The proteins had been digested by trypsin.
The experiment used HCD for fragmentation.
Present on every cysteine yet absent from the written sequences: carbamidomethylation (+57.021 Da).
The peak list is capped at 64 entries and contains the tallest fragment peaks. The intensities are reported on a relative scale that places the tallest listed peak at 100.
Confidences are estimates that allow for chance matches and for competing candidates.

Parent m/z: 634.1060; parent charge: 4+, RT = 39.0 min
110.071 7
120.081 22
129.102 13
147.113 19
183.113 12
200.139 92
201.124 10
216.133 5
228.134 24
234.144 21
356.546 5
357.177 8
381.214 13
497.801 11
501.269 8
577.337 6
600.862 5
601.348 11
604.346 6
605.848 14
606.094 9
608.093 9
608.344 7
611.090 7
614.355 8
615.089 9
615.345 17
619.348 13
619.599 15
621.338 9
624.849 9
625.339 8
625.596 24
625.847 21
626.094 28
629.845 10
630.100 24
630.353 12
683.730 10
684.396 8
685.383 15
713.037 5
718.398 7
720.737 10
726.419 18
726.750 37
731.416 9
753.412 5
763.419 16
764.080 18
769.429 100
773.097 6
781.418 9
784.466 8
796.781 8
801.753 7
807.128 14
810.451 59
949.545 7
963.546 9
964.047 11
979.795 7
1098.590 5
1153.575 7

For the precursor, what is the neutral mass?
M = (m/z − 1.00728) × 4 = 2532.395 Da.

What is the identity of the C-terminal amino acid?
K, lysine.

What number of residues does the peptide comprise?
Length: 22 residues.

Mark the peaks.
y1 = 147.11 | y2 = 234.14 | y3 = 381.21 | y7 = 731.42 | y11++ = 600.86 | y13++ = 726.42 | y18+++ = 683.73 | y20+++ = 769.43 | y21+++ = 807.13 | b2 = 228.13 | b3 = 357.18 | b18+++ = 685.38 | b19+++ = 718.40 | y1-H2O = 129.10 | y2-H2O = 216.13 | a2 = 200.14 | p-NH3++++ = 629.85 | internal-LS-H2O = 183.11 | internal-LS = 201.12 | immonium H = 110.07 | immonium F = 120.08 | p-NH3++++ isotope = 630.10 | p-NH3++++ 2nd isotope = 630.35

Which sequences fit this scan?
NLEQLRLSQNHISRIPPGVFSK [secure]

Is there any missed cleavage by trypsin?
Cleavage was missed after R6 and R14, for a total of 2.

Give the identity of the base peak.
Peak m/z 769.429 -> y20+++: the last 20 residues (EQLRLSQNHISRIPPGVFSK), charge 3+.